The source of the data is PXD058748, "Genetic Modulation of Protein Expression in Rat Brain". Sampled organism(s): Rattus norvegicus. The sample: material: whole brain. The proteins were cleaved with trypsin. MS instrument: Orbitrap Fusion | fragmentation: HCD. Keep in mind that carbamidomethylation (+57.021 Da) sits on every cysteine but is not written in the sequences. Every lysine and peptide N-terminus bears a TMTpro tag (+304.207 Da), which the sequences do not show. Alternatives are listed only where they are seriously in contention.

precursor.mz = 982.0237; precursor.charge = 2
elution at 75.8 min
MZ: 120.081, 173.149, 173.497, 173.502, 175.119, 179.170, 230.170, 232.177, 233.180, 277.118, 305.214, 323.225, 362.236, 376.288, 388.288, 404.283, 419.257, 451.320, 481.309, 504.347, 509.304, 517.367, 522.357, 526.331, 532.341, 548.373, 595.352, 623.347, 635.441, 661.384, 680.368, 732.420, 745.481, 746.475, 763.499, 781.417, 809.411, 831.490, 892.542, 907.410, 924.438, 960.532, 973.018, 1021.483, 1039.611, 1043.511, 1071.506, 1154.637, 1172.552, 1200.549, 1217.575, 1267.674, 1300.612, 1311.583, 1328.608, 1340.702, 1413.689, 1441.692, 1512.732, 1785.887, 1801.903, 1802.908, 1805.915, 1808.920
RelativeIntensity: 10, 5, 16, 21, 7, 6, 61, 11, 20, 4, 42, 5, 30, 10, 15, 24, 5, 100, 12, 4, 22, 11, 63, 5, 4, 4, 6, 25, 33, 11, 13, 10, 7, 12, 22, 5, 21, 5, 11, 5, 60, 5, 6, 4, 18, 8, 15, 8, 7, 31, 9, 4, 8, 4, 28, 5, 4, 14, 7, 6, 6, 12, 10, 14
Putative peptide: GFNGEDFEQLAK [0.99]
Mods: only the fixed ones; Elemental formula: C76[13C]14H137N17[15N]4O27; Monoisotopic mass: 1962.0344 Da; Precursor error: -0.8 ppm; Share of listed intensity explained: 67%; Cleavages seen: 11 of 11; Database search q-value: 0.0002; Organism: Rattus norvegicus
Assignments:
mz,ion
120.081,imm. F
277.118,internal FE
305.214,whole tag
362.236,b1
451.320,y1
481.309,a2
504.347,y2-H2O
509.304,b2
522.357,y2
595.352,a3
623.347,b3
635.441,y3
680.368,b4
746.475,y4-NH3
763.499,y4
781.417,a5
809.411,b5
892.542,y5
907.410,b6-NH3
924.438,b6
973.018,parent-H2O^2
1039.611,y6
1043.511,a7
1071.506,b7
1154.637,y7
1172.552,a8
1200.549,b8
1300.612,a9
1311.583,b9-NH3
1328.608,b9
1340.702,y9
1413.689,a10
1441.692,b10
1512.732,b11